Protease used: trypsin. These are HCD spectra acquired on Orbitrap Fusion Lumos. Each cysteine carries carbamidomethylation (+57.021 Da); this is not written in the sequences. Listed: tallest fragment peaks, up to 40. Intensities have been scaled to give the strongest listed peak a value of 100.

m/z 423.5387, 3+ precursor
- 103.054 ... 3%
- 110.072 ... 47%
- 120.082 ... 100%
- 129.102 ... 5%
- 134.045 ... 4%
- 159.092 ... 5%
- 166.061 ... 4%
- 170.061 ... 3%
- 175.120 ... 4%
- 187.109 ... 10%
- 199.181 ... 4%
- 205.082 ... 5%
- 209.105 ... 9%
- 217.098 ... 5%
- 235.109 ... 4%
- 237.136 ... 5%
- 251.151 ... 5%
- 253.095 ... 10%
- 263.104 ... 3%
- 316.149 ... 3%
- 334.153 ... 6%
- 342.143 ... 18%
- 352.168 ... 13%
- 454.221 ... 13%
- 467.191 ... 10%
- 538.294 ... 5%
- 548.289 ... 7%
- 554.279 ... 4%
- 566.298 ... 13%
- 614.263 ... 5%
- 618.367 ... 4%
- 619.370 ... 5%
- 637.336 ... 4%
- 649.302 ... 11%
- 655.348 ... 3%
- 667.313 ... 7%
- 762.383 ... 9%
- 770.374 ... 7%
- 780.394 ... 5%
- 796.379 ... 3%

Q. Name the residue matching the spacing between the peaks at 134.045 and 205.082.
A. Peak-to-peak difference 71.037; matches alanine (A), residue mass 71.037.

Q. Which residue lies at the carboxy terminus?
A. D (aspartate).

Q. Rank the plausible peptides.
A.
1. FDVHDVTLHAD [0.99]

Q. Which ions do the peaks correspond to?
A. 120.082 [imm(F)], 110.072 [imm(H)], 342.143 [y3], 454.221 [y8²⁺], 253.095 [HD internal], 467.191 [DVHD internal], 209.105 [HA internal], 770.374 [y7], 251.151 [LH internal], 614.263 [b5], 205.082 [y2], 237.136 [VH internal], 235.109 [a2], 637.336 [y6-H2O], 134.045 [y1], 655.348 [y6], 263.104 [b2], 796.379 [b7-H2O]

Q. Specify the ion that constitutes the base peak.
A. m/z 120.082 is identified as imm(F), representing the immonium ion of phenylalanine.